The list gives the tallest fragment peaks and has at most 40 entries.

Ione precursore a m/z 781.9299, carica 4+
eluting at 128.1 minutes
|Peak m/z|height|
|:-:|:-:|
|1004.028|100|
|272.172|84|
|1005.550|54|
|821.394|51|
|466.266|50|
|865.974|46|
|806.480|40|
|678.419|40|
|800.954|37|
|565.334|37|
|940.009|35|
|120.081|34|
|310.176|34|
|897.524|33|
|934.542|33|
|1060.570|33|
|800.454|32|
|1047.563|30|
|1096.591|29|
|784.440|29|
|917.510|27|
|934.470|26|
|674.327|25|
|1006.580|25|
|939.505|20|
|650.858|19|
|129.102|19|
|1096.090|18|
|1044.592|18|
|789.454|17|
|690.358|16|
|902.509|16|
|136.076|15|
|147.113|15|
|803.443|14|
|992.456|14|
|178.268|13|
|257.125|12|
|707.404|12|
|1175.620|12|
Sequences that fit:
1. TKNAQFIVISLRNNMFELAQQLVGVYK, 99%
PTMs: none | Chemical formula: C142H230N38O39S | Precursor error: +0.1 ppm | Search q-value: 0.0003 | Protein: Structural maintenance of chromosomes protein 4 (SMC4, Q12267) | Residues: 1373-1399 | Species: Saccharomyces cerevisiae | Stretches of unproven order: T1-F6, I9-N14, G24-V25
Peak assignments: y1 = 147.113 | y2 = 310.176 | y4 = 466.266 | y5 = 565.334 | y6 = 678.419 | y7 = 806.480 | y8 = 934.542 | b6 = 690.358 | b7 = 803.443 | b8 = 902.509 | b14^2 = 800.454 | b15^2 = 865.974 | b16^2 = 939.505 | b17^2 = 1004.028 | b18^2 = 1060.570 | b19^2 = 1096.090 | y1-H2O = 129.102 | y7-NH3 = 789.454 | y8-NH3 = 917.510 | internal-QQ = 257.125 | Imm-F = 120.081 | Imm-Y = 136.076 | b14^2 13C = 800.954 | b16^2 13C = 940.009 | b19^2 13C = 1096.591

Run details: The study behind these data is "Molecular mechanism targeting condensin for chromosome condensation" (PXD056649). Source organism: Saccharomyces cerevisiae. The sample: material: recombinant full-length Sgo1 with condensin holo-complex; treatment: BS3 crosslinking; extract: gel band, GluC then trypsin digest. Digestion was done with trypsin. Tandem mass spectra were obtained on Orbitrap Fusion Lumos.